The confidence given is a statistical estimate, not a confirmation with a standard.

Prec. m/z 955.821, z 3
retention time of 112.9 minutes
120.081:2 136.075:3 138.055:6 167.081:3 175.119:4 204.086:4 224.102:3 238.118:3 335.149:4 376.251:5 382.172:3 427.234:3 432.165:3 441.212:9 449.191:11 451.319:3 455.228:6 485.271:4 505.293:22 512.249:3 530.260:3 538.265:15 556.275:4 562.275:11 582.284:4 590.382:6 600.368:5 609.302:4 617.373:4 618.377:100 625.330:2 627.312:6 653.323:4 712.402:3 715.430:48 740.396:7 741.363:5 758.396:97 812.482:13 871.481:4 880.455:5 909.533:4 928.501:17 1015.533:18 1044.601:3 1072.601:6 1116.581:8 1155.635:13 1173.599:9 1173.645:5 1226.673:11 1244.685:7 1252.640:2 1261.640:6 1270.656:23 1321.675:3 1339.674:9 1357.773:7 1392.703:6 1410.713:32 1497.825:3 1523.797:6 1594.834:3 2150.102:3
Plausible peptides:
1) [TMTpro]-AELPPPYTAIAS[Phospho]PGTSGIPVINC[Carbamidomethyl]R, 0.99
Modified residues: a TMTpro tag on the N-terminus, phosphorylation on S12 and carbamidomethylation on C23; Chemical formula: C118[13C]7H203N30[15N]2O40PS; Calculated mass: 2864.4468 Da; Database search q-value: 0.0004; Order not fixed by the main ion series: A11-S12, P19-V20
Interpreted peaks: b3 at 618.377, y6 at 758.396, b4 at 715.430, y14-H3PO4 at 1410.713, y12 at 1270.656, b2 at 505.293, y9 at 1015.533, y8 at 928.501, b8-H2O at 1155.635, b5 at 812.482, b9-H2O at 1226.673, y3 at 449.191, y4 at 562.275, y13-H3PO4 at 1339.674, y11 at 1173.599, y10 at 1116.581, b9 at 1244.685, b10 at 1357.773, b7 at 1072.601, a3 at 590.382, y15-H3PO4 at 1523.797, y12-NH3 2+ at 627.312, int PPPY at 455.228, y6-NH3 at 741.363, b8 at 1173.645, b3-H2O at 600.368, b1 at 376.251, y7 at 871.481, y1 at 175.119, int PPPYT at 556.275, y2 at 335.149, b6 at 909.533, y21-H3PO4 at 2150.102, immonium Y at 136.075, y3-NH3 at 432.165, b12-H3PO4 at 1497.825, int PPYTA at 530.260, y16-H3PO4 at 1594.834, a7 at 1044.601, y12-H2O at 1252.640

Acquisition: Sample organism: Rattus norvegicus. Conditions of this sample: material: hippocampus; time: aged (70 weeks old at start); extract: phosphopeptide enrichment; tmt mix: ethanol gavage and water gavage rats; fraction: 4. The protein sample was treated with trypsin for digestion. Instrument used: Q Exactive HF.